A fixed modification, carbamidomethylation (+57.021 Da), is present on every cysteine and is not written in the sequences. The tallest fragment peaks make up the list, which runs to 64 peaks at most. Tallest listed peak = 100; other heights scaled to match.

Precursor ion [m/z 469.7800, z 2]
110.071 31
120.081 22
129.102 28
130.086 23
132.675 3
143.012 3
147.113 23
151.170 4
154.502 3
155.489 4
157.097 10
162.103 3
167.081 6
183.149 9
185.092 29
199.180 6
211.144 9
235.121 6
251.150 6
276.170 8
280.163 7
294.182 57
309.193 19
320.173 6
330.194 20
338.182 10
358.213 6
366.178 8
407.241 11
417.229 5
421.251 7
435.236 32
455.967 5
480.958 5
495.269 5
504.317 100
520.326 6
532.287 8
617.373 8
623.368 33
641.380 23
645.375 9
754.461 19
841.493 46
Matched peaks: 147.113 -> y1 +K | 294.182 -> y2 +F | 504.317 -> y4 +PI | 641.380 -> y5 +H | 754.461 -> y6 +I | 841.493 -> y7 +S | 421.251 -> y7^2 | 185.092 -> b2 +PS | 435.236 -> b4 +IH | 532.287 -> b5 +P | 645.375 -> b6 +I | 129.102 -> y1-H2O | 130.086 -> y1-NH3 | 276.170 -> y2-H2O | 167.081 -> b2-H2O | 280.163 -> b3-H2O | 417.229 -> b4-H2O | 157.097 -> a2 | 407.241 -> a4 | 617.373 -> a6 | 183.149 -> internal PI-CO | 211.144 -> internal PI | 235.121 -> internal HP | 251.150 -> internal IH | 320.173 -> internal SIH-H2O | 338.182 -> internal SIH | 358.213 -> internal PIF | 495.269 -> internal HPIF | 110.071 -> Imm-H | 120.081 -> Imm-F
Candidate: PSIHPIFK
How sure: 90%
PTMs: none | Calculated monoisotopic mass: 937.5385 Da | Mass error: +7.4 ppm | Matched intensity: 82% | Protein: Polyunsaturated fatty acid lipoxygenase ALOX15 (ALOX15, P16050) | Protein positions: 380-387 | Organism: Homo sapiens | Observed mass: 937.545 Da | Residues the ladder does not order: none

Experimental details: The material is from Homo sapiens. Precursors were fragmented using HCD.